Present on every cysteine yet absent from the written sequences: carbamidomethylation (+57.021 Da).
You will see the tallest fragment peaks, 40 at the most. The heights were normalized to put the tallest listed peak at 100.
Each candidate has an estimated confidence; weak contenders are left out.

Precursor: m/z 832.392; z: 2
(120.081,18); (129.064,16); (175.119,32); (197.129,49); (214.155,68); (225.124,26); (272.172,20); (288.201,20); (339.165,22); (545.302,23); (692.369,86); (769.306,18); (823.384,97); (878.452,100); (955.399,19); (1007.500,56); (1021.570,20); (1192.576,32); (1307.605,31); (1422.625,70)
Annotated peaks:
y1 +R: 175.119
y2 +I: 288.201
y4 +EQ: 545.302
y5 +F: 692.369
y6 +W: 878.452
y7 +E: 1007.500
y9 +GQ: 1192.576
y10 +D: 1307.605
y11 +D: 1422.625
b2-NH3: 225.124
b3-H2O: 339.165
b7-NH3: 769.306
a2: 214.155
parent-H2O^2+: 823.384
immonium F: 120.081
Peptide call: QLDDGQEWFEQIR
Estimated confidence: very high, 99%
Calculated monoisotopic mass: 1662.7638 Da
Share of listed intensity explained: 85%
Source protein: Glutamyl-tRNA synthetase (gltX, A0A9R0NXX6)
Residues: 474-486
Organism: Amycolatopsis mediterranei
Precursor neutral mass: 1662.769 Da
Residues whose order the peaks leave open: Q1-L2, G5-Q6, E10-Q11

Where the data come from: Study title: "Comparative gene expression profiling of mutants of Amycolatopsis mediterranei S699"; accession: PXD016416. The origin of the sample is Amycolatopsis mediterranei S699. The sample: material: cells. The protein sample was treated with trypsin for digestion. Note that the instrument was Q Exactive.